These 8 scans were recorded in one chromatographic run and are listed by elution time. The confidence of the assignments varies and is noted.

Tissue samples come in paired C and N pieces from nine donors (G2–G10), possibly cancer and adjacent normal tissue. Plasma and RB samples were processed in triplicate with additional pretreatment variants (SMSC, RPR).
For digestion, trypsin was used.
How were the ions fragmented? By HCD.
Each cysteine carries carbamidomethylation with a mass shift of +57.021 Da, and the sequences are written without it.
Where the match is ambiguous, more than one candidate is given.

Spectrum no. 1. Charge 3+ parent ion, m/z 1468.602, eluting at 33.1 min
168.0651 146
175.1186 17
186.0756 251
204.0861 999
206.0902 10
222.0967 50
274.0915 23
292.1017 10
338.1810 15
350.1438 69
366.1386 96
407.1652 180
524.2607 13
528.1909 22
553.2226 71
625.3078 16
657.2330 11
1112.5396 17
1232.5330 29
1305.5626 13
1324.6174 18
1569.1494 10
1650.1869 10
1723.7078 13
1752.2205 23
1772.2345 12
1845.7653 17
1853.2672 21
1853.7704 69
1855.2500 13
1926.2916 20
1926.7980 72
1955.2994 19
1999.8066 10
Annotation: 175.1186 [y1 +R], 338.1810 [y2 +Y], 524.2607 [y3 +W], 625.3078 [y4 +T], 168.0651 [oxonium HexNAc-2H2O], 186.0756 [oxonium HexNAc-H2O], 204.0861 [oxonium HexNAc], 274.0915 [oxonium NeuAc-H2O], 292.1017 [oxonium NeuAc], 366.1386 [oxonium HexHexNAc], 528.1909 [oxonium Hex2HexNAc], 657.2330 [oxonium HexHexNAcNeuAc], 1232.5330 [Y1 2+], 1305.5626 [Y1+Fuc 2+]
Interpretation: LGDCISEDSYPDGN(+2141.79)ITWYR isolated at M+1
Confidence: 90%
Close rivals: n/a
Backbone bonds with an ion: 4 of 18
Stretches of unproven order: L1-I15

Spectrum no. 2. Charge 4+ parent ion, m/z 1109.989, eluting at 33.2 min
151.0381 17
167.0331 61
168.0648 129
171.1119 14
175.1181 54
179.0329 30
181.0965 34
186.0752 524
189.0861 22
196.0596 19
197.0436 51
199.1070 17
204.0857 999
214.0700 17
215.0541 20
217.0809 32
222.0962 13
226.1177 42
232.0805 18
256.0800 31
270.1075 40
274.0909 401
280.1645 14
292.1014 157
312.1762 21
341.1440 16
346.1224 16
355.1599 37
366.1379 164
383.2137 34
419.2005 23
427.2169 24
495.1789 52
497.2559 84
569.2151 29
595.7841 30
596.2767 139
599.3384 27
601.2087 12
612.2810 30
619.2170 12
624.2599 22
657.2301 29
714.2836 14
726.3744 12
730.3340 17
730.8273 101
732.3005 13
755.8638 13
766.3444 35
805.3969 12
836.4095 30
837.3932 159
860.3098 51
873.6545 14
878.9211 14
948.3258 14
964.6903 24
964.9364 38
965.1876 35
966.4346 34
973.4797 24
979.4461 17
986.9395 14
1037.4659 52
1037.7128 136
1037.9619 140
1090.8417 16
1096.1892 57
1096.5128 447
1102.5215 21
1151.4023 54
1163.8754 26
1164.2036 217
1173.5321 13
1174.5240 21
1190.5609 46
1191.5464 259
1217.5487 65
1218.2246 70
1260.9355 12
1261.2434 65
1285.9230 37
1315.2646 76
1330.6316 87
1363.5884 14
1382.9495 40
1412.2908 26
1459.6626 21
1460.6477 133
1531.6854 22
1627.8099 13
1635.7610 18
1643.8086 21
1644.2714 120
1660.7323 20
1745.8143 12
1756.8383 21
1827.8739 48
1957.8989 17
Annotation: 175.1181 [y1 +R], 312.1762 [y2 +H], 383.2137 [y3 +A], 497.2559 [y4 +N], 836.4095 [y7 +PQN], 1190.5609 [y10 +PQE], 595.7841 [y10 2+], 1459.6626 [y13 +PGD], 730.3340 [y13 2+], 217.0809 [b2 +SE], 346.1224 [b3 +E], 619.2170 [b6 +EGS], 732.3005 [b7 +L], 973.4797 [b9 +KL], 1102.5215 [b10 +E], 1217.5487 [b11 +D], 1330.6316 [b12 +L], 1627.8099 [b15 +PTV], 1756.8383 [b16 +E], 878.9211 [b16 2+], 1827.8739 [b17 +A], 1173.5321 [y10-NH3], 601.2087 [b6-H2O], 755.8638 [b14-H2O 2+], 805.3969 [b15-H2O 2+], 189.0861 [a2], 168.0648 [oxonium HexNAc-2H2O], 186.0752 [oxonium HexNAc-H2O], 204.0857 [oxonium HexNAc], 274.0909 [oxonium NeuAc-H2O], 292.1014 [oxonium NeuAc], 366.1379 [oxonium HexHexNAc], 657.2301 [oxonium HexHexNAcNeuAc], 1096.1892 [Y0 3+], 1163.8754 [Y1 3+], 171.1119 [internal PT-CO], 181.0965 [internal PT-H2O], 199.1070 [internal PT], 226.1177 [internal PQ], 270.1075 [internal PGD], 341.1440 [internal DPQ], 355.1599 [internal PQE], 427.2169 [internal DLPT], 624.2599 [internal PGDPQE]
Interpretation: SEEEGSLKLEDLPTVEAPGDPQEPQNNAHR with O-linked sugar of composition HexNAc2Hex1NeuAc2 (+1150.402 Da) (unlocalised)
Confidence: 90%
Close rivals: n/a

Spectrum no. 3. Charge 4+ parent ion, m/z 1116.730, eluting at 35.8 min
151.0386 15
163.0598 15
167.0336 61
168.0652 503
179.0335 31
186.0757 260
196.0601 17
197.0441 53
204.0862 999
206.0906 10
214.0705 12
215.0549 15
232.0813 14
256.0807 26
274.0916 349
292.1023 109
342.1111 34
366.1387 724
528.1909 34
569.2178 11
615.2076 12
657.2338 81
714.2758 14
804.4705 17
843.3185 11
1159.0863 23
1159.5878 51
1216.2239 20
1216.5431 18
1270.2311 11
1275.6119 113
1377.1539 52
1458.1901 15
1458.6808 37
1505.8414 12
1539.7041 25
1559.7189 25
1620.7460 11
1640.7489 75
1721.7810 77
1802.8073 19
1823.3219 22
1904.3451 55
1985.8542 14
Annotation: 342.1111 [y2 +CY], 615.2076 [y5 +DGT], 714.2758 [y6 +V], 843.3185 [y7 +E], 804.4705 [b8], 168.0652 [oxonium HexNAc-2H2O], 186.0757 [oxonium HexNAc-H2O], 204.0862 [oxonium HexNAc], 274.0916 [oxonium NeuAc-H2O], 292.1023 [oxonium NeuAc], 366.1387 [oxonium HexHexNAc], 528.1909 [oxonium Hex2HexNAc], 657.2338 [oxonium HexHexNAcNeuAc], 1275.6119 [Y1 2+], 1377.1539 [Y2 2+], 1458.1901 [Y3 2+], 1458.6808 [Y3 2+ isotope]
Interpretation: LAGKPTHVN(+2116.76)VSVVMAEVDGTCY
Confidence: 90%
Close rivals: n/a
Backbone bonds with an ion: 5 of 21
Stretches of unproven order: L1-V8, N9-A15, D18-T20, C21-Y22

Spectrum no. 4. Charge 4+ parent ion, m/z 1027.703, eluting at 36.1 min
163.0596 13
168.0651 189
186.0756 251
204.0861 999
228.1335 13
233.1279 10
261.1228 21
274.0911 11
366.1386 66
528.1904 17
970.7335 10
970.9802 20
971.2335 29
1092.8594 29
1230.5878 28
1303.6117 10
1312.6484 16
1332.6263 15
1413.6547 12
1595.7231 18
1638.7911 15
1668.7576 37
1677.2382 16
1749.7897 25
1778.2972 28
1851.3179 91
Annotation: none made
Interpretation: not identified

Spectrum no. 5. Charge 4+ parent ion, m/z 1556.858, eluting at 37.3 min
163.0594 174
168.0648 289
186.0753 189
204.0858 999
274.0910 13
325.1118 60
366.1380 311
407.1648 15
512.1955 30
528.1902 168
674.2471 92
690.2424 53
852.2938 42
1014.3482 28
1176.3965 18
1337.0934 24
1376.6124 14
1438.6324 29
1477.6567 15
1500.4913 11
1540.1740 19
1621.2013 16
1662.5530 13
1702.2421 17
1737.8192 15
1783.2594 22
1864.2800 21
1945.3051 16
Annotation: none made
Interpretation: not identified

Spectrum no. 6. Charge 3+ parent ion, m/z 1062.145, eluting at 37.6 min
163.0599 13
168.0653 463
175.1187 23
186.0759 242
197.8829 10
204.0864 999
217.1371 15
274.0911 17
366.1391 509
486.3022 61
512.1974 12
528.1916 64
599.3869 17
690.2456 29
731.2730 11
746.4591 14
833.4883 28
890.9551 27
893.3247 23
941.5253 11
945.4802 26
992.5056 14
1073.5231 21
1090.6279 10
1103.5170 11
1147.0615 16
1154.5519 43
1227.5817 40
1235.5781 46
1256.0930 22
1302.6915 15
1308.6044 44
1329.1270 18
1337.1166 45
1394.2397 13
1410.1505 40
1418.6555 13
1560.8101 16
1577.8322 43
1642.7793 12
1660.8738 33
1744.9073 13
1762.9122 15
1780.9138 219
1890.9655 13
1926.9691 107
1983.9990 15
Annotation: 175.1187 [y1 +R], 486.3022 [y4 +PTL], 599.3869 [y5 +L], 746.4591 [y6 +F], 833.4883 [y7 +S], 1090.6279 [y10 +GSL], 217.1371 [a2], 168.0653 [oxonium HexNAc-2H2O], 186.0759 [oxonium HexNAc-H2O], 204.0864 [oxonium HexNAc], 366.1391 [oxonium HexHexNAc], 512.1974 [oxonium HexHexNAcFuc], 528.1916 [oxonium Hex2HexNAc], 890.9551 [Y1 2+], 992.5056 [Y2 2+], 1073.5231 [Y3 2+], 1154.5519 [Y4 2+], 1235.5781 [Y5 2+], 1577.8322 [Y0], 1780.9138 [Y1], 1926.9691 [Y1+Fuc], 1983.9990 [Y2]
Interpretation: MIEN(+1606.59)GSLSFLPTLR
Confidence: 90%
Close rivals: n/a
Backbone bonds with an ion: 6 of 13
Stretches of unproven order: M1-N4, G5-L7, P11-L13

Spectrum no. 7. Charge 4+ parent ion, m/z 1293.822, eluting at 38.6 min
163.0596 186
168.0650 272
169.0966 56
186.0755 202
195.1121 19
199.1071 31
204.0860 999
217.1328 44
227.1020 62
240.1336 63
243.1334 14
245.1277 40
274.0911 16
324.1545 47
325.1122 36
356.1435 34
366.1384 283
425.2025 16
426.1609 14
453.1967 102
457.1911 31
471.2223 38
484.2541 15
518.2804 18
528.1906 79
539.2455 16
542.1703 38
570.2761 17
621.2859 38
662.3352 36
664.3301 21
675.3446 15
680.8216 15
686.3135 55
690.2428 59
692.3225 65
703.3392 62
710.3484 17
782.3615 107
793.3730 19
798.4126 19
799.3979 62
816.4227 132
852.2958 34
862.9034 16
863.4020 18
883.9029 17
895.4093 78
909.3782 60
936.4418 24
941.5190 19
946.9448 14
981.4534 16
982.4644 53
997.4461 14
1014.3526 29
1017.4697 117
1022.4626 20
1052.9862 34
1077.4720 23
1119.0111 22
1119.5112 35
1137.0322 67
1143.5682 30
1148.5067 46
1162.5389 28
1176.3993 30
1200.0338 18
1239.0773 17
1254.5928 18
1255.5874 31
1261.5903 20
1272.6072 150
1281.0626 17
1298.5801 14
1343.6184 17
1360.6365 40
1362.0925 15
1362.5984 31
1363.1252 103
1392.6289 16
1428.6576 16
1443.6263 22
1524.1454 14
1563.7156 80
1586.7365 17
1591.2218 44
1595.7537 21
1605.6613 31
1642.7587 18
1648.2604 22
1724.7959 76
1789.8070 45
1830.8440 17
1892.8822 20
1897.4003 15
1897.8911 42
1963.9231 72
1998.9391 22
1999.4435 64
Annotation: 518.2804 [y4], 662.3352 [y6 +GS], 793.3730 [y7 +M], 981.4534 [y9 +ST], 1360.6365 [y13], 680.8216 [y13 2+], 1586.7365 [y15 +PE], 1830.8440 [y17 +PF], 1261.5903 [y24 2+], 703.3392 [b7], 816.4227 [b8 +L], 1143.5682 [b11 +PTE], 1272.6072 [b12 +E], 1595.7537 [b15 +PPE], 1724.7959 [b16 +E], 1892.8822 [b18 +PA], 1963.9231 [b19 +A], 243.1334 [y2-H2O], 539.2455 [y10-H2O 2+], 1343.6184 [y13-NH3], 686.3135 [b7-NH3], 798.4126 [b8-H2O], 799.3979 [b8-NH3], 1254.5928 [b12-H2O], 1255.5874 [b12-NH3], 675.3446 [a7], 168.0650 [oxonium HexNAc-2H2O], 186.0755 [oxonium HexNAc-H2O], 204.0860 [oxonium HexNAc], 366.1384 [oxonium HexHexNAc], 528.1906 [oxonium Hex2HexNAc], 1897.4003 [Y0 2+], 1998.9391 [Y1 2+], 169.0966 [internal PA], 195.1121 [internal PP], 199.1071 [internal PT], 217.1328 [internal PF-CO], 227.1020 [internal EP], 240.1336 [internal PAA], 245.1277 [internal PF], 324.1545 [internal EPP], 356.1435 [internal EEP], 453.1967 [internal EEPP], 457.1911 [internal PTEE], 471.2223 [internal PFPE], 484.2541 [internal PAAPF], 621.2859 [internal PPEEPA], 1897.8911 [Y0 2+ isotope], 1999.4435 [Y1 2+ isotope]
Interpretation: FLDNGGVLPTEEPPEEPAAPFPEPPAN(+1378.48)STMGSKEEL
Confidence: 90%
Close rivals: n/a
Backbone bonds with an ion: 14 of 35
Stretches of unproven order: F1-V7, P9-E11, P13-E15, P17-A18, P20-F21, P22-E23, P24-N27, S28-T29, G31-S32, K33-L36

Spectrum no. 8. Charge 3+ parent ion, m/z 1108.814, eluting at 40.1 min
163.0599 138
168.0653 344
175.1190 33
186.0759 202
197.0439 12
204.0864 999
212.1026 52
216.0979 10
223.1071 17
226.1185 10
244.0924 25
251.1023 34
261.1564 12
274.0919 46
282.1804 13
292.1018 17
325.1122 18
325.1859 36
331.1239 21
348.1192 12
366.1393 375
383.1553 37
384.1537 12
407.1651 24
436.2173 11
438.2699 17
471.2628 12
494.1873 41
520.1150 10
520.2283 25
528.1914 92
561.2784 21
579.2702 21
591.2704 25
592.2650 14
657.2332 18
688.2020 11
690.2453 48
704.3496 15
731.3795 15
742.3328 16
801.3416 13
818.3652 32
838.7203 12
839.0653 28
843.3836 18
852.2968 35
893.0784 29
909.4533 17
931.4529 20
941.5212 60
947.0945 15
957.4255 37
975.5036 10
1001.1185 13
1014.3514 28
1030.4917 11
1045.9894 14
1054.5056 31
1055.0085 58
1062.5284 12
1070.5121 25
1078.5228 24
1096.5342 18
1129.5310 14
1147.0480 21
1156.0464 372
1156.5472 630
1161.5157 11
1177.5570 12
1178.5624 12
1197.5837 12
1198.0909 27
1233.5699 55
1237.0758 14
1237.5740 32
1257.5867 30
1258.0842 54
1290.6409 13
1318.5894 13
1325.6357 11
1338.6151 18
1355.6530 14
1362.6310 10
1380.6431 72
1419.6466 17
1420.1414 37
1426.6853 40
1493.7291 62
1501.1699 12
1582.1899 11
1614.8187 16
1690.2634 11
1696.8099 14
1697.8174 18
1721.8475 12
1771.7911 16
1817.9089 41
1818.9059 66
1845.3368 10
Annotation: 175.1190 [y1 +R], 1030.4917 [y8], 1177.5570 [y9 +F], 1290.6409 [y10 +L], 1614.8187 [y13 +PNI], 251.1023 [b2 +YS], 494.1873 [b4 +DQ], 818.3652 [b7 +PNI], 931.4529 [b8 +L], 1078.5228 [b9 +F], 348.1192 [b3-H2O], 801.3416 [b7-NH3], 223.1071 [a2], 168.0653 [oxonium HexNAc-2H2O], 186.0759 [oxonium HexNAc-H2O], 204.0864 [oxonium HexNAc], 366.1393 [oxonium HexHexNAc], 528.1914 [oxonium Hex2HexNAc], 838.7203 [Y2 3+], 1054.5056 [Y0 2+], 1156.0464 [Y1 2+], 1257.5867 [Y2 2+], 1338.6151 [Y3 2+], 1419.6466 [Y4 2+], 212.1026 [internal PN], 216.0979 [internal NT], 226.1185 [internal QP], 244.0924 [internal DQ], 325.1859 [internal PNI], 331.1239 [internal SDQ], 438.2699 [internal PNIL], 1055.0085 [Y0 2+ isotope], 1156.5472 [Y1 2+ isotope], 1178.5624 [y9 isotope], 1258.0842 [Y2 2+ isotope], 1420.1414 [Y4 2+ isotope]
Interpretation: YSDQPNILFYLNTYSNR plus an N-glycan near 1216 Da; its composition is open
Confidence: 90%
Close rivals: n/a